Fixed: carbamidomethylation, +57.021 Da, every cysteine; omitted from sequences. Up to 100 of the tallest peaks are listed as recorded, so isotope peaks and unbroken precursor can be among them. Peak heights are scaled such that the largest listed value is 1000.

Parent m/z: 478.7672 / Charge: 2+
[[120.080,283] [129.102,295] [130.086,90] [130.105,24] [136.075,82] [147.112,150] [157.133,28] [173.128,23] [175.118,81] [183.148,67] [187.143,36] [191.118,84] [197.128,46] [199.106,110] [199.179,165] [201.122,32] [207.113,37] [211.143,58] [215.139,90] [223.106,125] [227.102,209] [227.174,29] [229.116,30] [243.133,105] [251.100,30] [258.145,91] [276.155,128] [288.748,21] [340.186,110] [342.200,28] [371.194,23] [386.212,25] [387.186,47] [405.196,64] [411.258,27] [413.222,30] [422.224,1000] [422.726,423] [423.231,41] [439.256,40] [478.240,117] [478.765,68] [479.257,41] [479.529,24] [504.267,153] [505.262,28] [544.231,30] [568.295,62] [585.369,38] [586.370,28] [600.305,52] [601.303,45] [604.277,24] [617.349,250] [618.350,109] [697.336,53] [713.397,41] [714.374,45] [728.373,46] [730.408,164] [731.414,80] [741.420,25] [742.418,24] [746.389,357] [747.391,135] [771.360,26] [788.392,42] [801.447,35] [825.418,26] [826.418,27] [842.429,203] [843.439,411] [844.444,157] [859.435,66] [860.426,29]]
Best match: LPEIVEEK
How sure: 0.99
Modified residues: none; Chemical formula: C43H73N9O15; Source protein: RNA polymerase-associated protein CTR9 (ctr-9, Q03560); Position in protein: 928-935
Peaks accounted for:
  129.102 y1-H2O
  130.086 y1-NH3
  130.105 y1-H2O M+1
  147.112 y1
  183.148 a2
  199.106 internal PE-CO
  201.122 internal VE-CO
  211.143 b2
  215.139 internal EI-CO
  227.102 internal PE
  229.116 internal VE
  243.133 internal EI
  258.145 y2-H2O
  276.155 y2
  340.186 b3
  342.200 internal EIV
  387.186 y3-H2O
  405.196 y3
  413.222 y7-H2O++
  422.224 y7++
  422.726 y7++ M+1
  423.231 y7++ M+2
  439.256 internal PEIV
  478.765 prec++
  504.267 y4
  568.295 internal PEIVE
  617.349 y5
  618.350 y5 M+1
  697.336 internal PEIVEE
  728.373 y6-H2O
  746.389 y6
  747.391 y6 M+1
  826.418 y7-NH3
  843.439 y7
  844.444 y7 M+1

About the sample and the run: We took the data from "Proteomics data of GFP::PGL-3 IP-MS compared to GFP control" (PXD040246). Sample source (organism): Caenorhabditis elegans. Sample conditions: material: embryos; treatment: heat stress (26 °C); extract: GFP-Trap immunoprecipitation. Digest: trypsin. Peptides were fragmented with HCD and the spectra were recorded on Orbitrap Exploris 480.